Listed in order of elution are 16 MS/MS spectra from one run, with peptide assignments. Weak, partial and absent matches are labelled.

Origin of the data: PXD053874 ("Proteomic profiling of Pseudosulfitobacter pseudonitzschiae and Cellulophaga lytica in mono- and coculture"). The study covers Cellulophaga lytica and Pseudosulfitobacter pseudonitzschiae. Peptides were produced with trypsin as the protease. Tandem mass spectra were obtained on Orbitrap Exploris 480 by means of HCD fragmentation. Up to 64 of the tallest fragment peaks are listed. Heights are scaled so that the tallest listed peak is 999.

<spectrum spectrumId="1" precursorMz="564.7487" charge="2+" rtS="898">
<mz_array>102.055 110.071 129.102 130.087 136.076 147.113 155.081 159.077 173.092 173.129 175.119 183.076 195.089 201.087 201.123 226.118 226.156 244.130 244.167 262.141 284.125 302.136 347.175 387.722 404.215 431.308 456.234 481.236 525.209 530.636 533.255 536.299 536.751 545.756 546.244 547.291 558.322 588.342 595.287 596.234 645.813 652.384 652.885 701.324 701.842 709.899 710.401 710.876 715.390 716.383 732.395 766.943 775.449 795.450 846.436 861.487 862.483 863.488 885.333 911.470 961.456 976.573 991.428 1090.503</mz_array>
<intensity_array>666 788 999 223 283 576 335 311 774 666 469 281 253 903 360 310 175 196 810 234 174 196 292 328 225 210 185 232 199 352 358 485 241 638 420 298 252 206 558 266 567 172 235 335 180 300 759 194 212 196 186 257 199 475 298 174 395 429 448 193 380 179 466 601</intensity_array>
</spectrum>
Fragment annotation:
- y1, 147.113
- y2, 244.167
- y3, 347.175
- y4, 533.255
- y9, 991.428
- b2, 195.089
- b5, 525.209
- b6, 596.234
- b8, 885.333
- y1-H2O, 129.102
- y1-NH3, 130.087
- y2-H2O, 226.156
- H immonium, 110.071
Match: HGNTDAWCPK, probability 90%

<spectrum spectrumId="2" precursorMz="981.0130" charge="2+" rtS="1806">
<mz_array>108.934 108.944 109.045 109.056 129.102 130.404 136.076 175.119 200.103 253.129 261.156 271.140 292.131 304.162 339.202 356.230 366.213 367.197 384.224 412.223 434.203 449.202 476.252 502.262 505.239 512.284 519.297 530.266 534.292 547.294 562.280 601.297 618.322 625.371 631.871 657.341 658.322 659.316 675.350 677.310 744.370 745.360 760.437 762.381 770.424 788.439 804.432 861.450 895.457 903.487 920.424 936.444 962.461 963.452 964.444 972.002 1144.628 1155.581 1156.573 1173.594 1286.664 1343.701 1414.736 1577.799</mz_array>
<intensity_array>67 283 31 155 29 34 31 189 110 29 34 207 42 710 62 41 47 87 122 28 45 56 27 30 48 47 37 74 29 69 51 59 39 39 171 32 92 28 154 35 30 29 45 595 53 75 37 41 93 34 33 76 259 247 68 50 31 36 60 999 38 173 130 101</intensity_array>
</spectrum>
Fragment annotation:
- y2, 261.156
- y7, 762.381
- y8, 861.450
- y11, 1173.594
- y13, 1343.701
- y14, 1414.736
- y15, 1577.799
- b2, 200.103
- b3, 271.140
- b4, 384.224
- b6, 618.322
- b7, 675.350
- y1-H2O, 129.102
- y7-H2O, 744.370
- y7-NH3, 745.360
- y11-H2O, 1155.581
- y11-NH3, 1156.573
- b3-H2O, 253.129
- b4-H2O, 366.213
- b4-NH3, 367.197
- b5-NH3, 530.266
- b6-NH3, 601.297
- b7-H2O, 657.341
- b7-NH3, 658.322
- b8-H2O, 770.424
- a4, 356.230
- precursor-H2O²⁺, 972.002
- YAG internal, 292.131
- AGIP internal, 339.202
- Y immonium, 136.076
Match: QAAIYAGIPNTVPCTTVNK, probability 90%

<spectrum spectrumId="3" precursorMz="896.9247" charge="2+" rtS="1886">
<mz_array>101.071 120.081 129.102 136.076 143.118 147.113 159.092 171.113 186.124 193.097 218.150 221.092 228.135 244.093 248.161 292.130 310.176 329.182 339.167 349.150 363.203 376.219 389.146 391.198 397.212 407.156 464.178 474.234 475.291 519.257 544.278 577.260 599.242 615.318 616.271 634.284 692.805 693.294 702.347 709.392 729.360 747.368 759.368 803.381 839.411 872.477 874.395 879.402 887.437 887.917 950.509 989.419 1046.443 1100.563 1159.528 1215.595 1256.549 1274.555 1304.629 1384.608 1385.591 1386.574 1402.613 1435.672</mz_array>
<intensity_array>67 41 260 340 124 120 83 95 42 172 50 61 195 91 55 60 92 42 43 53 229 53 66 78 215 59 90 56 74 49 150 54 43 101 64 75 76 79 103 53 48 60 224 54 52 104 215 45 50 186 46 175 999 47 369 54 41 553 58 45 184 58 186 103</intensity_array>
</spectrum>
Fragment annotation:
- y1, 147.113
- y2, 248.161
- y3, 376.219
- y4, 475.291
- y6, 709.392
- y9, 1100.563
- y10, 1215.595
- y12, 1435.672
- y15²⁺, 839.411
- y1-H2O, 129.102
- precursor-H2O²⁺, 887.917
- Q immonium, 101.071
- F immonium, 120.081
- Y immonium, 136.076
Match: DGGKGYDDIYSFVQTK, probability 75% or something else, probability 25%

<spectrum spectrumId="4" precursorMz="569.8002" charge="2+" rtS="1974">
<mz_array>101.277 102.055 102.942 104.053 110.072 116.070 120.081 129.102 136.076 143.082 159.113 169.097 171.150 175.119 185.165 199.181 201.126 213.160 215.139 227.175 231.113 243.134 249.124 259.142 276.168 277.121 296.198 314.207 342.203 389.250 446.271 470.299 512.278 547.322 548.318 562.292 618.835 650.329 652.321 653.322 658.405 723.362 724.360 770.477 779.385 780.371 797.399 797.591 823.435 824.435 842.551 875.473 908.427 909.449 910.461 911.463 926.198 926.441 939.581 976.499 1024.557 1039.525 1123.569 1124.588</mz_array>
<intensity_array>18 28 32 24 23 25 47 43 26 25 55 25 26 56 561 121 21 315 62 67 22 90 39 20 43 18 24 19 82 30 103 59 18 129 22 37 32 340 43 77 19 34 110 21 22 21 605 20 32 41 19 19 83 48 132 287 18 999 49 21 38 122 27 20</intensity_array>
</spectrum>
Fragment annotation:
- y1, 175.119
- y2, 276.168
- y3, 389.250
- y4, 446.271
- y5, 547.322
- y6, 650.329
- y7, 797.399
- y8, 926.441
- y9, 1039.525
- b2, 213.160
- b3, 342.203
- y2-NH3, 259.142
- y7-H2O, 779.385
- y7-NH3, 780.371
- y8-H2O, 908.427
- a2, 185.165
- a3, 314.207
- LT internal, 215.139
- LE internal, 243.134
- EF-CO internal, 249.124
- EF internal, 277.121
- E immonium, 102.055
- F immonium, 120.081
Match: VLEFCTGLTR, probability 90%

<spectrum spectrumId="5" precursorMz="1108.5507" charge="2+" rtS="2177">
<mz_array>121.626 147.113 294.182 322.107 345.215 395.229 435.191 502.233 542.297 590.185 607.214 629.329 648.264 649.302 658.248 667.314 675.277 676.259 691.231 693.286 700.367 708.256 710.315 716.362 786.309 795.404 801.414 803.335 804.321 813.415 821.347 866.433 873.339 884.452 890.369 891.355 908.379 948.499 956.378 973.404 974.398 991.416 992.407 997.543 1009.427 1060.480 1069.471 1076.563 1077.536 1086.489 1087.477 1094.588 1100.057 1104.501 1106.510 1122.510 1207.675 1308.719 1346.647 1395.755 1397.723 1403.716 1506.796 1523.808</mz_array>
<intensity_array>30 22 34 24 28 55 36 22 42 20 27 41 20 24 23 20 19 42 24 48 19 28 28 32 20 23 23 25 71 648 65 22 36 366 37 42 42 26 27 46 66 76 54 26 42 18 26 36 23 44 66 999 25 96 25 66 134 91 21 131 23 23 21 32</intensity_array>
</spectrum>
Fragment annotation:
- y1, 147.113
- y2, 294.182
- y3, 395.229
- y4, 542.297
- y5, 629.329
- y6, 716.362
- y7, 813.415
- y8, 884.452
- y9, 997.543
- y10, 1094.588
- y11, 1207.675
- y12, 1308.719
- y13, 1395.755
- y14, 1523.808
- b4, 435.191
- b7, 693.286
- b8, 821.347
- b9, 908.379
- b10, 1009.427
- b11, 1122.510
- y7-H2O, 795.404
- y8-H2O, 866.433
- y14-NH3, 1506.796
- b7-H2O, 675.277
- b7-NH3, 676.259
- b8-H2O, 803.335
- b8-NH3, 804.321
- b9-H2O, 890.369
- b9-NH3, 891.355
- b10-H2O, 991.416
- b10-NH3, 992.407
- b11-H2O, 1104.501
- TGM[+31.9898] internal, 322.107
- PSSFTF internal, 667.314
Match: LTGM[+31.9898]SGNQSTLPIAPSSFTFK, probability 85% or something else, probability 15%
Modified residues: dioxidation on M4; Intensity explained: 80%; Backbone bonds with an ion: 15 of 20; Residues whose order the peaks leave open: L1-M4, S5-N7

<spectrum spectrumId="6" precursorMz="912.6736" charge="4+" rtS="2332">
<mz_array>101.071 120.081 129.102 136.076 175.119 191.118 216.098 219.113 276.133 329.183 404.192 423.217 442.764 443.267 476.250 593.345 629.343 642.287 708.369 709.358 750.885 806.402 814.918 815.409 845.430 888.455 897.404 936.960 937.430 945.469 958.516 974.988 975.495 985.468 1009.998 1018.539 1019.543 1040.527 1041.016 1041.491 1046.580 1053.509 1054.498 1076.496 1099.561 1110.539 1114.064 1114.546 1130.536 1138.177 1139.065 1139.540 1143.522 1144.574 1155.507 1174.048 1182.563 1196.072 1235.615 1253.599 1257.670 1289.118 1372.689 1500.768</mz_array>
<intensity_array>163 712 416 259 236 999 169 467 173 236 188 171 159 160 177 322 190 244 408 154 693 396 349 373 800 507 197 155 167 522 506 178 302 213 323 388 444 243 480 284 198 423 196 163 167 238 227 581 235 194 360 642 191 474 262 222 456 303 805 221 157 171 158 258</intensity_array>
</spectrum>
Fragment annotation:
- y1, 175.119
- y5, 593.345
- y6, 708.369
- y7, 845.430
- y7²⁺, 423.217
- y8, 958.516
- y9, 1144.574
- y10, 1257.670
- y10²⁺, 629.343
- y11, 1372.689
- y13, 1500.768
- y13²⁺, 750.885
- y14²⁺, 814.918
- y15²⁺, 888.455
- y16²⁺, 945.469
- y17²⁺, 1009.998
- y18²⁺, 1053.509
- y19²⁺, 1110.539
- y21²⁺, 1182.563
- y31³⁺, 1143.522
- b2, 219.113
- b3, 276.133
- b4, 404.192
- b8, 897.404
- b11, 1155.507
- b12²⁺, 642.287
- y14-NH3²⁺, 806.402
- y16-NH3²⁺, 936.960
- y20-NH3²⁺, 1130.536
- y21-NH3²⁺, 1174.048
- a2, 191.118
- QS internal, 216.098
- Q immonium, 101.071
- F immonium, 120.081
- Y immonium, 136.076
Match: AFGQSDKYSGNQSGNSENFQGADLWLHDASFLR selected as M+1, probability 98%
Modified residues: none; Intensity explained: 59%; Backbone bonds with an ion: 21 of 32; Residues whose order the peaks leave open: A1-F2, S5-Y8, S9-N11, S13-G14, G21-A22, A29-L32

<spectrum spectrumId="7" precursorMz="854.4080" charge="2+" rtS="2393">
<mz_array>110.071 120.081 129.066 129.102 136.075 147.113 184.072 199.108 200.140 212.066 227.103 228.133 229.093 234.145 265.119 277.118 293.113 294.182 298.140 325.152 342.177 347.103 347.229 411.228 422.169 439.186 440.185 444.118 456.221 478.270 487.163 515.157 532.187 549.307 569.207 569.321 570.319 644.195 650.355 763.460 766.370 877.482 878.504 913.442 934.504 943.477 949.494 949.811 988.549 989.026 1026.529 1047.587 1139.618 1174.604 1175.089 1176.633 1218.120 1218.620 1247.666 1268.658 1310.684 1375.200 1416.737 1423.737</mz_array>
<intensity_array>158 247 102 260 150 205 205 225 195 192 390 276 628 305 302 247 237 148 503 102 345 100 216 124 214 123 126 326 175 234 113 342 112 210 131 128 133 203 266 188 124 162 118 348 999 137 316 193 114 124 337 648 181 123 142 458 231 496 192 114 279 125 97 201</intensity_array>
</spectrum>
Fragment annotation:
- y1, 147.113
- y2, 234.145
- y3, 347.229
- y4, 478.270
- y5, 549.307
- y6, 650.355
- y8, 877.482
- y9, 934.504
- y10, 1047.587
- y11, 1176.633
- y12, 1247.666
- b2, 129.066
- b4, 347.103
- b6, 532.187
- y1-H2O, 129.102
- b5-NH3, 444.118
- b6-NH3, 515.157
- b7-NH3, 644.195
Match: GACDNAELGNLTAMLSK, probability 90%

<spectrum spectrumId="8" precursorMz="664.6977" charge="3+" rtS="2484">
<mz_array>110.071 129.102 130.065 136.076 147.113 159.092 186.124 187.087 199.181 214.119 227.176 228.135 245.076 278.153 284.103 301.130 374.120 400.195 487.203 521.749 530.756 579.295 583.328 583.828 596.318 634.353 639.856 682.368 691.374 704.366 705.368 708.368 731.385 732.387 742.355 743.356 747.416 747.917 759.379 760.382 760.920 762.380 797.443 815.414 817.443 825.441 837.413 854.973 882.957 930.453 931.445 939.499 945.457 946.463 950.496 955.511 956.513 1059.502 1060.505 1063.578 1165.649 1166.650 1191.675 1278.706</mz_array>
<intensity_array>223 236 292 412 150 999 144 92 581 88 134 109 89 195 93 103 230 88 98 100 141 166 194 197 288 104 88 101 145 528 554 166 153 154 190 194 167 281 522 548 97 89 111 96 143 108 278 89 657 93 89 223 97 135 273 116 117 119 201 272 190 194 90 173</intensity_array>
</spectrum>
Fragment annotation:
- y5, 708.368
- y6, 837.413
- y7, 950.496
- y8, 1063.578
- y9, 1191.675
- y10, 1278.706
- y10²⁺, 639.856
- y12²⁺, 760.920
- y13²⁺, 825.441
- y14²⁺, 882.957
- y15²⁺, 939.499
- b2, 227.176
- a2, 199.181
- DEE internal, 374.120
- IDEE internal, 487.203
- Y immonium, 136.076
Match: IIDEEISKLIEEQYLR selected as M+1, probability 99%
Modified residues: none; Intensity explained: 29%; Backbone bonds with an ion: 10 of 15; Residues whose order the peaks leave open: E5-I6, E12-R16

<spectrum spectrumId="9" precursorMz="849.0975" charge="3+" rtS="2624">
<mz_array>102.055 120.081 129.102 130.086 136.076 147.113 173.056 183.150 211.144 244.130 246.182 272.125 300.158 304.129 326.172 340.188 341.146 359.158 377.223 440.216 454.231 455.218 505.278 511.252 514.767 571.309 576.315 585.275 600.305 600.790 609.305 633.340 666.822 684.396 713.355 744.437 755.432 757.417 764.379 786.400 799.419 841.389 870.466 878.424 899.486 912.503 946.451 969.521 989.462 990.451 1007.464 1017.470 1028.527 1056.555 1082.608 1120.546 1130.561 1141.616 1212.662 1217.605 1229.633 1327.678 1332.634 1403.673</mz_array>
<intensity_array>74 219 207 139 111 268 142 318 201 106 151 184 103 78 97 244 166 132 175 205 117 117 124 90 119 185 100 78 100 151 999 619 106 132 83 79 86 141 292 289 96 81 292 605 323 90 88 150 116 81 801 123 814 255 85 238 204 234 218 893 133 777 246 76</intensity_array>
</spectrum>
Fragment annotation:
- y1, 147.113
- y2, 246.182
- y3, 377.223
- y4, 505.278
- y5, 576.315
- y6, 633.340
- y7, 764.379
- y8, 878.424
- y9, 1007.464
- y10, 1120.546
- y11, 1217.605
- y11²⁺, 609.305
- y12, 1332.634
- y12²⁺, 666.822
- y13, 1403.673
- b2, 173.056
- b3, 272.125
- b4, 359.158
- b8, 786.400
- b9, 899.486
- b10, 1028.527
- b10²⁺, 514.767
- b11, 1141.616
- b11²⁺, 571.309
- b13, 1327.678
- y1-H2O, 129.102
- y1-NH3, 130.086
- y9-H2O, 989.462
- y11-H2O²⁺, 600.305
- y11-NH3²⁺, 600.790
- b4-H2O, 341.146
- b5-H2O, 440.216
- b6-H2O, 511.252
- a3, 244.130
- PL-CO internal, 183.150
- PL internal, 211.144
- LAD internal, 300.158
- DPL internal, 326.172
- PLE internal, 340.188
- PLEN internal, 454.231
- PLENM internal, 585.275
- E immonium, 102.055
Match: DGVSVAKEIELADPLENMGAQMVK selected as M+1, probability 99%
Modified residues: none; Intensity explained: 79%; Backbone bonds with an ion: 19 of 23; Residues whose order the peaks leave open: D1-G2, V5-E8

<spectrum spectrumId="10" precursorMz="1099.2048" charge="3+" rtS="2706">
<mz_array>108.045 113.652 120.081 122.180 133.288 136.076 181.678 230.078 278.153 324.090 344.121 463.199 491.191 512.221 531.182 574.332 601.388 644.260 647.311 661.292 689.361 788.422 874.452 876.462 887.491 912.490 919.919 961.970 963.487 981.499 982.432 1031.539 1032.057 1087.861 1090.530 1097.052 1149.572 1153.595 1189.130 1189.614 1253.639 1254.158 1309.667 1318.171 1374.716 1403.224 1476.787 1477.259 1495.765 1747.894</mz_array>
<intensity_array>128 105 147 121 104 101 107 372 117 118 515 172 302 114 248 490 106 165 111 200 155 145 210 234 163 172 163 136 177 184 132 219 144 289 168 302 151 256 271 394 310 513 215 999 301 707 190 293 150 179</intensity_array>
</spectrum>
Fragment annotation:
- y5, 574.332
- y6, 689.361
- y7, 788.422
- y8, 887.491
- y19²⁺, 1031.539
- y20²⁺, 1097.052
- y21²⁺, 1153.595
- y22²⁺, 1189.130
- y23²⁺, 1253.639
- y24²⁺, 1318.171
- y25²⁺, 1374.716
- y26²⁺, 1403.224
- b2, 230.078
- b3, 344.121
- b4, 491.191
- b6, 661.292
- y24-NH3²⁺, 1309.667
- b5-NH3, 531.182
- b6-NH3, 644.260
- F immonium, 120.081
Match: NDNFGIEEALMTTIHASTSTQFVVDSPSRK, probability 90%
Modified residues: none; Intensity explained: 55%; Backbone bonds with an ion: 14 of 29; Specificity: one end was not made by the enzyme; Residues whose order the peaks leave open: N1-D2, T12-F22, S26-K30

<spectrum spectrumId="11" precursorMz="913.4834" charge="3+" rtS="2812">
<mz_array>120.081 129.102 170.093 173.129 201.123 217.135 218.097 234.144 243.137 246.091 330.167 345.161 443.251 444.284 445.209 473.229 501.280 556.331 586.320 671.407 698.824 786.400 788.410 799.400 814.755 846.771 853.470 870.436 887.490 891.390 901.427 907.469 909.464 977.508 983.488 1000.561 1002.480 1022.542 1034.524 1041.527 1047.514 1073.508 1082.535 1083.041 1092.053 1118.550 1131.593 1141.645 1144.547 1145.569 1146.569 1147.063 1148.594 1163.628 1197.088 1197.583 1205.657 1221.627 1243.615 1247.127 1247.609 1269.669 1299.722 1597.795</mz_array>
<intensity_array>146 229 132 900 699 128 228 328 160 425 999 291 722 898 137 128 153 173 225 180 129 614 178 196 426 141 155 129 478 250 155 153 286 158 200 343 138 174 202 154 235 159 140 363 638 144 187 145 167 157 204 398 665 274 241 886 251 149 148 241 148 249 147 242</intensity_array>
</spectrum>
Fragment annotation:
- y2, 234.144
- y4, 444.284
- y6, 671.407
- y8, 887.490
- y9, 1000.561
- y10, 1131.593
- y14, 1597.795
- y14²⁺, 799.400
- y18²⁺, 1041.527
- y19²⁺, 1092.053
- y20²⁺, 1148.594
- y22²⁺, 1269.669
- y22³⁺, 846.771
- b2, 201.123
- b3, 330.167
- b4, 443.251
- b5, 556.331
- b10, 1141.645
- b18²⁺, 1034.524
- y1-H2O, 129.102
- y19-H2O²⁺, 1083.041
- a2, 173.129
- precursor-H2O³⁺, 907.469
- F immonium, 120.081
Match: SIELITENKLPFEAMITDVQPLSK with a sodium ion in place of a proton (+21.982 Da) (unlocalised), probability 90%

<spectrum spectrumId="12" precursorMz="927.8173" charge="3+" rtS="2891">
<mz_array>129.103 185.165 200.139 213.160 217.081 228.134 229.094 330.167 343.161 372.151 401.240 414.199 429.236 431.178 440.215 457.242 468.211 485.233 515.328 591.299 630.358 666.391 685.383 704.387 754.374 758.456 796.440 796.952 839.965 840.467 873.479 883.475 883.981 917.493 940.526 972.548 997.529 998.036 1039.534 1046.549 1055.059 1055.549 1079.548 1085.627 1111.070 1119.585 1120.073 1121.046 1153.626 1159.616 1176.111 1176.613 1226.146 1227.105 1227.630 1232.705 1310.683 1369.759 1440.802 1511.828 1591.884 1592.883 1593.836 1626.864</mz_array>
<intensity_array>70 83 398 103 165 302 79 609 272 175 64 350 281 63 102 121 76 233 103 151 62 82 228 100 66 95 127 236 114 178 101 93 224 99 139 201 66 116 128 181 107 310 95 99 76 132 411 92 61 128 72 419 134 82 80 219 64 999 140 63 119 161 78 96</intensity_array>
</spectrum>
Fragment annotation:
- y4, 515.328
- y5, 630.358
- y6, 758.456
- y7, 873.479
- y8, 972.548
- y9, 1085.627
- y10, 1232.705
- y11²⁺, 666.391
- y13, 1591.884
- y13²⁺, 796.440
- y14²⁺, 839.965
- y15²⁺, 883.475
- y17²⁺, 997.529
- y18²⁺, 1055.059
- y19²⁺, 1119.585
- y20²⁺, 1176.111
- b2, 217.081
- b3, 330.167
- b4, 429.236
- y18-NH3²⁺, 1046.549
- y19-NH3²⁺, 1111.070
- a4, 401.240
- DLN internal, 343.161
- DDLS internal, 431.178
- y14²⁺ isotope, 840.467
- y15²⁺ isotope, 883.981
- y17²⁺ isotope, 998.036
- y20²⁺ isotope, 1176.613
- y13 isotope, 1592.883
Match: TDIVLEDDLSSPYVFIVDKDLNLR selected as M+2, probability 90%
Modified residues: none; Intensity explained: 43%; Backbone bonds with an ion: 17 of 23; Residues whose order the peaks leave open: T1-D2, D8-L9, P12-Y13, L21-R24

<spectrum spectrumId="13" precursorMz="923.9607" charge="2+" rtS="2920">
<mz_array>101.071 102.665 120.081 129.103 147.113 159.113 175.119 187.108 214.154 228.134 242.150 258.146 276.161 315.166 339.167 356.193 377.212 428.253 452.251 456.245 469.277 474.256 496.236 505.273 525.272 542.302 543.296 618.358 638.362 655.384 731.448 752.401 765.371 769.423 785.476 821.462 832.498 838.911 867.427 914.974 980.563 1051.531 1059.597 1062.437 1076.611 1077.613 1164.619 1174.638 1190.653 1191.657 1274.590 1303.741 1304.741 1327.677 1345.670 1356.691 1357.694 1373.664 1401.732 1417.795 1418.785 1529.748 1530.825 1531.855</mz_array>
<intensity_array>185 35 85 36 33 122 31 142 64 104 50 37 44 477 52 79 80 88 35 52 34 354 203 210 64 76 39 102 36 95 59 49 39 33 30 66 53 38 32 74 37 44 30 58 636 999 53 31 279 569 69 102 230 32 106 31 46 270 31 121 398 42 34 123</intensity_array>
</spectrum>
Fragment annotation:
- y1, 147.113
- y4, 474.256
- y7, 785.476
- y9, 1051.531
- y10, 1164.619
- y11, 1327.677
- y13, 1529.748
- y13²⁺, 765.371
- y14²⁺, 838.911
- y15²⁺, 867.427
- b9, 1062.437
- b11, 1274.590
- b12, 1373.664
- y1-H2O, 129.103
- y2-H2O, 258.146
- y4-H2O, 456.245
- a12, 1345.670
- F immonium, 120.081
Match: LGFSDYLEDVLVPTEK with a sodium ion in place of a proton (+21.982 Da) (unlocalised), probability 90%

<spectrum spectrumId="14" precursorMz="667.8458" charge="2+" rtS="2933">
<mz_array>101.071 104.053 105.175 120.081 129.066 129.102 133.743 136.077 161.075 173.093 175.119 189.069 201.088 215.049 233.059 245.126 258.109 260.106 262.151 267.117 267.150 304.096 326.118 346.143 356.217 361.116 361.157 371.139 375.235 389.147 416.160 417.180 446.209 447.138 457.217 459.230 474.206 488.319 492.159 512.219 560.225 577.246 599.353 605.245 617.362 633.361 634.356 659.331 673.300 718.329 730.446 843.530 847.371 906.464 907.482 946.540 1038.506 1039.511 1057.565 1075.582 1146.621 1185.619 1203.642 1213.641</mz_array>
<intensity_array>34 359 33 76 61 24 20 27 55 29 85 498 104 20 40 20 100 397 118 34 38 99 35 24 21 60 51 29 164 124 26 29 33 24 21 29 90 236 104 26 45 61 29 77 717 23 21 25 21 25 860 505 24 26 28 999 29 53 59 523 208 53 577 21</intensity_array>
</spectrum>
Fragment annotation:
- y1, 175.119
- y2, 262.151
- y3, 375.235
- y4, 488.319
- y5, 617.362
- y6, 730.446
- y7, 843.530
- y8, 946.540
- y9, 1075.582
- y10, 1146.621
- y11, 1203.642
- b2, 189.069
- b3, 260.106
- b4, 389.147
- b5, 492.159
- b6, 605.245
- b7, 718.329
- b8, 847.371
- y2-NH3, 245.126
- y5-H2O, 599.353
- y9-H2O, 1057.565
- b4-H2O, 371.139
- a2, 161.075
- a4, 361.157
- a6, 577.246
- precursor-NH3²⁺, 659.331
- GA-CO internal, 101.071
- GA internal, 129.066
- AE-CO internal, 173.093
- AE internal, 201.088
- EC-H2O internal, 215.049
- EC internal, 233.059
- GAE internal, 258.109
- AEC internal, 304.096
- ECL internal, 346.143
- LIE internal, 356.217
- GAEC internal, 361.116
- AECL internal, 417.180
- ECLI internal, 459.230
- M immonium, 104.053
Match: MGAECLIELLSR, probability 90%

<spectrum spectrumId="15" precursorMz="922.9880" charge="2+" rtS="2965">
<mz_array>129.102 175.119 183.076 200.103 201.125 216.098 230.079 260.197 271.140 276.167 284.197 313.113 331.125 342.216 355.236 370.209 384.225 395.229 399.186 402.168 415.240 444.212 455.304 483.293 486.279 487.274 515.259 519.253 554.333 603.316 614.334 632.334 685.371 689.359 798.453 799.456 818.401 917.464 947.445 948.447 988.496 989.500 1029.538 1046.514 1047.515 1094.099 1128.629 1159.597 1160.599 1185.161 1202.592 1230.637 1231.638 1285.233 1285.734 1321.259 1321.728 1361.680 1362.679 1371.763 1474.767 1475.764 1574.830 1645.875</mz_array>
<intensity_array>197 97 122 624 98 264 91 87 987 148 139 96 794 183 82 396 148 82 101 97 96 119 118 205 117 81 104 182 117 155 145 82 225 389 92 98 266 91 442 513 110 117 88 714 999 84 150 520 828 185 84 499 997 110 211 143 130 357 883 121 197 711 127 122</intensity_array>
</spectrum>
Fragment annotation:
- y1, 175.119
- y2, 276.167
- y4, 519.253
- y5, 632.334
- y6, 689.359
- y7, 818.401
- y8, 947.445
- y9, 1046.514
- y10, 1159.597
- y11, 1230.637
- y12, 1361.680
- y13, 1474.767
- b2, 200.103
- b3, 271.140
- b4, 370.209
- b5, 483.293
- b6, 614.334
- b7, 685.371
- b8, 798.453
- b2-NH3, 183.076
- a4, 342.216
- AVL internal, 284.197
- AVLM internal, 415.240
- b8 isotope, 799.456
- y8 isotope, 948.447
- y9 isotope, 1047.515
- y10 isotope, 1160.599
- y11 isotope, 1231.638
- y12 isotope, 1362.679
- y13 isotope, 1475.764
Match: AQAVLMAIVEEGINETR selected as M+1, probability 99%
Modified residues: none; Intensity explained: 72%; Backbone bonds with an ion: 14 of 16; Residues whose order the peaks leave open: A1-Q2, N14-E15

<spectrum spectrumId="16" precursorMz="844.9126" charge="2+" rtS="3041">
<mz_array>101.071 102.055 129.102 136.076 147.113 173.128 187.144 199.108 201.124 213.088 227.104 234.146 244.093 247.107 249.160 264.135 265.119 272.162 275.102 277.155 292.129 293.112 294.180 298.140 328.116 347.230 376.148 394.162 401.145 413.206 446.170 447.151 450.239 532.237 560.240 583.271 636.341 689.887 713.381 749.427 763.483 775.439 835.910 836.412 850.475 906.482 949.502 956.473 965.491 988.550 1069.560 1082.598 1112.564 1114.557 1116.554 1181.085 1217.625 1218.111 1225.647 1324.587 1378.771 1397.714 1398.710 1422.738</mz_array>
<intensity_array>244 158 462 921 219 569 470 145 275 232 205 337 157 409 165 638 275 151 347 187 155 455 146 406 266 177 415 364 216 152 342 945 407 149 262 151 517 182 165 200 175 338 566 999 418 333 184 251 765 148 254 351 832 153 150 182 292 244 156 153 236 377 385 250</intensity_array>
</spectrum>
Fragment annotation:
- y1, 147.113
- y2, 234.146
- y3, 347.230
- y4, 450.239
- y6, 636.341
- y7, 749.427
- y8, 850.475
- y9, 965.491
- y10, 1112.564
- y11, 1225.647
- y13, 1397.714
- b2, 292.129
- y1-H2O, 129.102
- b2-NH3, 275.102
- b4-H2O, 446.170
- b4-NH3, 447.151
- b5-NH3, 560.240
- b12-H2O, 1324.587
- a1, 101.071
- a2, 264.135
- precursor-H2O²⁺, 835.910
- precursor-NH3²⁺, 836.412
- IS-CO internal, 173.128
- IS internal, 201.124
- Y immonium, 136.076
- y13 isotope, 1398.710
Match: QYGDLFDTISVCLSK, probability 90%